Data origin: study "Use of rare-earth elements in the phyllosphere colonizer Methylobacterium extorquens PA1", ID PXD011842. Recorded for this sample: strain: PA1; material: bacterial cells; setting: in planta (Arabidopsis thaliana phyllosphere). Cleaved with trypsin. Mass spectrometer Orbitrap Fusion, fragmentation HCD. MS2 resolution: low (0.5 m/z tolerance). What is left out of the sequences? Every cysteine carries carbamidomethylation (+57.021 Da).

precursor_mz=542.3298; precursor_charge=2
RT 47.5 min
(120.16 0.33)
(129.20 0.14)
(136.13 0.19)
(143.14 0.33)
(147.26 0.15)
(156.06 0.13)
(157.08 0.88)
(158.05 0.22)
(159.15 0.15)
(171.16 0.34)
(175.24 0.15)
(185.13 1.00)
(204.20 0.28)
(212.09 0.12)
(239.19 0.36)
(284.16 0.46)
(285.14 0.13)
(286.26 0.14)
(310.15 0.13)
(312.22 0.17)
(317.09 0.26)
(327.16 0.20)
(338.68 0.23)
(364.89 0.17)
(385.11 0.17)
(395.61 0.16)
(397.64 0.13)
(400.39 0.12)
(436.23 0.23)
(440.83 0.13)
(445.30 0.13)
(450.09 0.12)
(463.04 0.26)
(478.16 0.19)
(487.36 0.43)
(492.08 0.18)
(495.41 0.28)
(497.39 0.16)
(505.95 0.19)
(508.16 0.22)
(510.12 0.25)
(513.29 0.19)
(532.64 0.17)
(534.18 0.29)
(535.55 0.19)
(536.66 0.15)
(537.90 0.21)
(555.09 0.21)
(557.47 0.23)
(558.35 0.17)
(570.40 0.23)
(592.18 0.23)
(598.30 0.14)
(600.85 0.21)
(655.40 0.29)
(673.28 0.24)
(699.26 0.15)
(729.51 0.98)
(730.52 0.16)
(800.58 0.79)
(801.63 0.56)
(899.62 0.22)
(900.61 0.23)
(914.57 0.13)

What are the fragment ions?
147.26 y1 +K; 204.20 y2 +G; 317.09 y3 +I; 487.36 y5 +GI; 729.51 y8 +GAN; 800.58 y9 +A; 899.62 y10 +V; 185.13 b2 +AL; 284.16 b3 +V; 129.20 y1-H2O; 655.40 y7-NH3; 157.08 a2; 730.52 y8 M+1

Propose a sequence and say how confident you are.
{"ALVAGANGIIGK": "near certain, 98%"}

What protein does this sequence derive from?
SDR family oxidoreductase (KEC54_06370, A0AAX3WJZ0), residues 7 to 18; number of other genes with the same peptide: 2.